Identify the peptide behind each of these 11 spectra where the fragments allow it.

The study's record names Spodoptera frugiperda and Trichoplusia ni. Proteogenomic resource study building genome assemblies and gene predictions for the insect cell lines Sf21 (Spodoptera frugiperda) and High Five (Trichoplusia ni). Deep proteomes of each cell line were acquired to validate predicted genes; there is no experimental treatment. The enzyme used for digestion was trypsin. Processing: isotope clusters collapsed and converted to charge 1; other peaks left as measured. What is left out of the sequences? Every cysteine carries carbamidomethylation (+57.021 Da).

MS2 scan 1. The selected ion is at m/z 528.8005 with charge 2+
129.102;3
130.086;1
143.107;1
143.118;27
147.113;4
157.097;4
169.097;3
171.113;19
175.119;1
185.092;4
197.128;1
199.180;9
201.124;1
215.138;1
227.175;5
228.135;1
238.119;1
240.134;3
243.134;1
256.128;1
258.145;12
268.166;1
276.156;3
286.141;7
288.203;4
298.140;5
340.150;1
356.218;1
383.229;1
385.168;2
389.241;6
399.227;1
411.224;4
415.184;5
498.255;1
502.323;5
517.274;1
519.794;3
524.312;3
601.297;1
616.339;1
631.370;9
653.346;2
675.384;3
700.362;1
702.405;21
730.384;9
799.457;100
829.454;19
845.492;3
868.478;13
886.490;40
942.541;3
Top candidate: GLSPAEILEK
Posterior probability: 0.99
Other candidates: none in contention
Formula: C47H81N11O16; Calculated mass: 1055.5863 Da; Backbone bonds with an ion: 8 of 9
Interpreted peaks: y7 799.457 | y8 886.490 | a2 143.118 | y6 702.405 | b2 171.113 | y8-H2O 868.478 | b3 258.145 | y5 631.370 | internal IL-CO 199.180 | y3 389.241 | y4 502.323 | internal PAE 298.140 | internal IL 227.175 | y1 147.113 | internal PAEI 411.224 | internal SP-CO 157.097 | internal SP 185.092 | y1-H2O 129.102 | b3-H2O 240.134 | precursor-H2O^2 519.794 | internal PAEIL 524.312 | internal PA 169.097 | y2 276.156 | internal EI 243.134 | internal SPA-H2O 238.119 | internal EIL 356.218 | internal SPA 256.128 | y1-NH3 130.086 | internal EI-CO 215.138 | internal LS 201.124

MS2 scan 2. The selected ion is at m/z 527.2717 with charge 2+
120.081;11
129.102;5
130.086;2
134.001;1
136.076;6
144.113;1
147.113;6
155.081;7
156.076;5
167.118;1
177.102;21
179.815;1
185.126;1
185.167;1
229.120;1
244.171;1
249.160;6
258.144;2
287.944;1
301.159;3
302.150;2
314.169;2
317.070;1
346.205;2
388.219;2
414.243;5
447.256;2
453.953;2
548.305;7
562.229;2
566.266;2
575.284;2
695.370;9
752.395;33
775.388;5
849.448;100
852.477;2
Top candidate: GFPGFTTAQK
Posterior probability: 0.99
Other candidates: none in contention
Formula: C49H72N12O14; Calculated mass: 1052.5291 Da; Backbone bonds with an ion: 7 of 9
Interpreted peaks: y8 849.448 | y7 752.395 | a2 177.102 | immonium F 120.081 | y6 695.370 | internal PG 155.081 | y5 548.305 | y1 147.113 | y1-H2O 129.102 | internal PGFTTA 575.284 | b3 302.150 | y1-NH3 130.086 | y4 447.256 | y2-NH3 258.144 | y3 346.205

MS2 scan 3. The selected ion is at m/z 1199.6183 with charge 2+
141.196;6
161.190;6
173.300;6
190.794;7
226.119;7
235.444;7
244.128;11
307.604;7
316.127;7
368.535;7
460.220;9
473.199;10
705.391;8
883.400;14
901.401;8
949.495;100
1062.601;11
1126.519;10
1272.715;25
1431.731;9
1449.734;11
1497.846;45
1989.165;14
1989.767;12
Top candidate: EWIDKNDPGAPLIPFSGALETK
Posterior probability: 0.90
Other candidates: none in contention
Formula: C110H168N26O34; Calculated mass: 2397.2216 Da; Backbone bonds with an ion: 6 of 21
Interpreted peaks: y9 949.495 | y15 1497.846 | y12 1272.715 | b7-H2O 883.400 | y10 1062.601 | b13 1449.734 | internal DK 244.128 | b10 1126.519 | internal DKND 473.199 | b13-H2O 1431.731 | internal PFSGA 460.220 | b7 901.401 | y7 705.391 | b2 316.127 | internal PGA 226.119

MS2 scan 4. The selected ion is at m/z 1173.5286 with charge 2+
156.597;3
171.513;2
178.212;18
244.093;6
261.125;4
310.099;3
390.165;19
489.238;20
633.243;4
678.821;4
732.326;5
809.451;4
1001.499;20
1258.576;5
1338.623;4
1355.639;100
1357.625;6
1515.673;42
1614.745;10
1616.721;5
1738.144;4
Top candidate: DQPYEVVCPPCPPSINSSSGR
Posterior probability: 0.90
Other candidates: none in contention
Formula: C98H152N28O35S2; Calculated mass: 2345.0416 Da; Backbone bonds with an ion: 7 of 20
Interpreted peaks: y13 1355.639 | y14 1515.673 | internal PYEV 489.238 | y10 1001.499 | internal PYE 390.165 | y15 1614.745 | b2 244.093 | y12 1258.576 | b6 732.326 | y13-NH3 1338.623 | b5 633.243 | internal PY 261.125

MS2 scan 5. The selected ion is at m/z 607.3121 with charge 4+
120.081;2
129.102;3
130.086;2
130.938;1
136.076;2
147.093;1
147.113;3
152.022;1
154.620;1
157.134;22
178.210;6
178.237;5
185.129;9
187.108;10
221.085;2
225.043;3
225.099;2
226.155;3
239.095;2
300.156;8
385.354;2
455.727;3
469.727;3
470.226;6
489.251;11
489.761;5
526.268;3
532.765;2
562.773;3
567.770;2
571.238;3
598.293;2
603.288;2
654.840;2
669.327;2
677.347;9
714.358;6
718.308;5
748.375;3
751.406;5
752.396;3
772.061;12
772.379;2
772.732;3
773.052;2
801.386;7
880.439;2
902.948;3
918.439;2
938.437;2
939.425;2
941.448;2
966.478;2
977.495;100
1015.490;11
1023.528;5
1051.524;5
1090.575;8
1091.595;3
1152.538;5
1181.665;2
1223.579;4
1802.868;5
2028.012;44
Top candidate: LADVPKEDMISHLPETNEFIK
Posterior probability: 0.90
Other candidates: none in contention
Formula: C108H172N26O35S; Calculated mass: 2425.2199 Da; Backbone bonds with an ion: 9 of 20
Interpreted peaks: y8 977.495 | y17 2028.012 | a2 157.134 | y8^2 489.251 | b2 185.129 | b3 300.156 | y9 1090.575 | internal PKED 470.226 | internal PETNEF 718.308 | y15 1802.868 | y6 751.406 | y1-H2O 129.102 | internal PK 226.155 | internal PETNE 571.238 | y1 147.113 | y7 880.439 | immonium F 120.081 | y1-NH3 130.086 | internal SH 225.099

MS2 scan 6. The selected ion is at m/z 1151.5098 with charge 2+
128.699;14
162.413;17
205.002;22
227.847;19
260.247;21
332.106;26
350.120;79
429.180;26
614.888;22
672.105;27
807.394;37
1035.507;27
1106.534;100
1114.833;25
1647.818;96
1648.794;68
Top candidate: MMSMSSPAMEIAVEGEEMTIK
Posterior probability: 0.90
Other candidates: none in contention
Formula: C94H160N22O34S5; Calculated mass: 2301.0071 Da; Backbone bonds with an ion: 5 of 20
Interpreted peaks: y10 1106.534 | y15 1647.818 | b3 350.120 | y7 807.394 | y9 1035.507 | internal PAME 429.180 | b3-H2O 332.106

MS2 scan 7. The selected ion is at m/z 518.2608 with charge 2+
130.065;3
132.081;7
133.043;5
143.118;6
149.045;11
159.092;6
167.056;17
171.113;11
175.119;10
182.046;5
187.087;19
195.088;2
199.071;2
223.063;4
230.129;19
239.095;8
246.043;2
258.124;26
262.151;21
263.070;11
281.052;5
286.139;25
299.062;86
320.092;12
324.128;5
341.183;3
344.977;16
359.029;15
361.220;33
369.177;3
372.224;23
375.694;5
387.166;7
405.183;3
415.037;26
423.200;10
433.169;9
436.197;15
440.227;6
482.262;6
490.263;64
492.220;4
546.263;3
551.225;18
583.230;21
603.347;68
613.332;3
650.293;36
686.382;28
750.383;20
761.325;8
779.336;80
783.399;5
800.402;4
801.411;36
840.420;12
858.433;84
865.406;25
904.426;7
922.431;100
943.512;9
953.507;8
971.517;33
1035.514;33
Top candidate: LGDM(ox)LEVSR
Posterior probability: 0.99
Other candidates: none in contention
Formula: C42H74N12O16S; Calculated mass: 1034.5066 Da; Backbone bonds with an ion: 8 of 8
Interpreted peaks: y8 922.431 | y8-CH4SO 858.433 | y5 603.347 | y4 490.263 | y7-CH4SO 801.411 | y3 361.220 | precursor 1035.514 | y6-CH4SO 686.382 | y7 865.406 | b3 286.139 | y2 262.151 | y6 750.383 | internal GDM(ox) 320.092 | b2 171.113 | y1 175.119 | y8-H2O 904.426 | b5-CH4SO 482.262 | a2 143.118 | y6^2 375.694 | b5 546.263 | b4-CH4SO 369.177

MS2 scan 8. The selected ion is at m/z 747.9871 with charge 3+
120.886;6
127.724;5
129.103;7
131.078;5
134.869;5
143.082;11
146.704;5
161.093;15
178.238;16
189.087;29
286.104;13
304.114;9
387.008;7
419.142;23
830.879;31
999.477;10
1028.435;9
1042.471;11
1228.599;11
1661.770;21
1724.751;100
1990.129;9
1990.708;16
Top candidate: STDDVSESEYSGSM(ox)RPSTYK
Posterior probability: 0.60
Other candidates: none in contention
Interpreted peaks: y15 1724.751 | b2 189.087 | b4 419.142 | a2 161.093 | b3-H2O 286.104 | y11-CH4SO 1228.599 | b3 304.114 | y1-H2O 129.103

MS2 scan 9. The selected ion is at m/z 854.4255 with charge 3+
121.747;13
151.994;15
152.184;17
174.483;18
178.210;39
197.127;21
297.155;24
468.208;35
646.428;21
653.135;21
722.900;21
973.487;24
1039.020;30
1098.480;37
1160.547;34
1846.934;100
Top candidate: QLQDMVTDDAYLPDISVSRPAAR
Posterior probability: 0.60
Other candidates: none in contention
Interpreted peaks: y17 1846.934 | b4-NH3 468.208 | y21^2 1160.547 | y19^2 1039.020 | y18^2 973.487 | y13^2 722.900

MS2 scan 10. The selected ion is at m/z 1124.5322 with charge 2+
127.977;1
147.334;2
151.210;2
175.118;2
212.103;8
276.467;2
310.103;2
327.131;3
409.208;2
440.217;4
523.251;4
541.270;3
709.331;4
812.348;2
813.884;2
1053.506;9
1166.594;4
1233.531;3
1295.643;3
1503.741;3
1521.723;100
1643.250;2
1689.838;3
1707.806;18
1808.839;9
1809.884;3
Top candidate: NPDLTWPEEIGALSMTSGSSR
Posterior probability: 0.99
Other candidates: none in contention
Formula: C95H150N26O35S; Calculated mass: 2247.0478 Da; Backbone bonds with an ion: 10 of 20
Interpreted peaks: y15 1521.723 | y16 1707.806 | y11 1053.506 | y17 1808.839 | b2 212.103 | b5-H2O 523.251 | y12 1166.594 | b4 440.217 | b6-H2O 709.331 | b3 327.131 | b5 541.270 | y13 1295.643 | y8 812.348 | b3-NH3 310.103 | y1 175.118

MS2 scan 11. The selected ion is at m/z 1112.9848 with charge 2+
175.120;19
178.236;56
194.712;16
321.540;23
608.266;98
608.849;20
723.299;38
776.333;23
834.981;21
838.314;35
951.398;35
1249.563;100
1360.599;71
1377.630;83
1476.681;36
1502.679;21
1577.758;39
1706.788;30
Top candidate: DM(ox)QQETVQGLQIDDGGGMMR
Posterior probability: 0.99
Other candidates: none in contention
Formula: C87H145N27O35S3; Calculated mass: 2223.9559 Da; Backbone bonds with an ion: 10 of 19
Interpreted peaks: y12 1249.563 | y6 608.266 | y13 1377.630 | y13-NH3 1360.599 | y15 1577.758 | y7 723.299 | y14 1476.681 | y9 951.398 | y8 838.314 | y16 1706.788 | b13 1502.679 | y1 175.120